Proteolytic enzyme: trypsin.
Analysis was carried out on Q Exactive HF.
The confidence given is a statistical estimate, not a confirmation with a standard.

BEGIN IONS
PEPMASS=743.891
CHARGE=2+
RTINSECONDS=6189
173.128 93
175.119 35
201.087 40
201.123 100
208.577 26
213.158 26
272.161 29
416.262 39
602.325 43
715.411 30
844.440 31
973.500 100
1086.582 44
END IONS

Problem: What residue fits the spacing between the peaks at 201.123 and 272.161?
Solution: A difference of 71.038 is observed; it matches alanine (A), residue mass 71.037.

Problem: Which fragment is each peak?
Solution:
173.128	a2
175.119	y1
201.087	AE internal
201.123	b2
272.161	b3
416.262	y4
602.325	y6
715.411	y7
973.500	y9
1086.582	y10

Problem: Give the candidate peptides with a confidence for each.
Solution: SLAELEEIADAVAR
Chance of being right: 99%

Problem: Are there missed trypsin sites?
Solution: None present.

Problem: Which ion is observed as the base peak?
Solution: Ion: b2. m/z: 201.123. Corresponds to the first 2 residues (SL), charge 1+.

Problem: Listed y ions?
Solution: y1, y4, y6, y7, y9 and y10.

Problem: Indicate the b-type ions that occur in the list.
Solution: b2 and b3.